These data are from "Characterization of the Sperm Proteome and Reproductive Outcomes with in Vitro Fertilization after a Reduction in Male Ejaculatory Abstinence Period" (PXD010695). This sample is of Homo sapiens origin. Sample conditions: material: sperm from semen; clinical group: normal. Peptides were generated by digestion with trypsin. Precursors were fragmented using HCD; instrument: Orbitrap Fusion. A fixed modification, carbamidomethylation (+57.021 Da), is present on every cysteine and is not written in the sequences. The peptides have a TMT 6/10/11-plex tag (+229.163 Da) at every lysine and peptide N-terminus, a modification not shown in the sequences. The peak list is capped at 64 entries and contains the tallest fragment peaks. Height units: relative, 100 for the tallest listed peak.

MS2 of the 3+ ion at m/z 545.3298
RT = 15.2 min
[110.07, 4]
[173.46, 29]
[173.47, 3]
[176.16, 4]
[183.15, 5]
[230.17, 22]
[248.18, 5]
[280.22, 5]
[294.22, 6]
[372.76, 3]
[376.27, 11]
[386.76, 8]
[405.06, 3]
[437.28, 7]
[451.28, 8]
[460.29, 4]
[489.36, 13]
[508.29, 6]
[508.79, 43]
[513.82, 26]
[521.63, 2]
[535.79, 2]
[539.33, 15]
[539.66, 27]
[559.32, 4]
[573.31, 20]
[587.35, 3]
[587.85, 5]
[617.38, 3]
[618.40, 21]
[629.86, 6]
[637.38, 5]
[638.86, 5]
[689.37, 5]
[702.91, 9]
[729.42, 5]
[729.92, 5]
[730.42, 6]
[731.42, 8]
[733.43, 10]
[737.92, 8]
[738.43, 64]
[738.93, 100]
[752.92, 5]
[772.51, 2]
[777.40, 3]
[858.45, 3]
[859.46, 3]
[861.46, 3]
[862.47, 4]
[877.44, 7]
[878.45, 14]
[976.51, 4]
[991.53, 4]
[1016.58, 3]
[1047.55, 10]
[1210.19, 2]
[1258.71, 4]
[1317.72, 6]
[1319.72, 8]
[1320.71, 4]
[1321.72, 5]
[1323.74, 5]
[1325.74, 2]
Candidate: KANEDELK (0.99)
Error: +1.3 ppm | Bond coverage: 7 of 7 | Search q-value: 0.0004 | Stretches of unproven order: none
Peaks accounted for: b5++ = 508.79 | parent-NH3+++ = 539.66 | cleaved tag = 230.17 | y3+ = 618.40 | b6++ = 573.31 | parent-H2O+++ = 539.33 | y2+ = 489.36 | y1+ = 376.27 | y4+ = 733.43 | y7+ = 1047.55 | b4++ = 451.28 | b3++ = 386.76 | b1++ = 294.22 | b7++ = 629.86 | b7+ = 1258.71 | y5+ = 862.47 | y6+ = 976.51 | b5+ = 1016.58 | b3+ = 772.51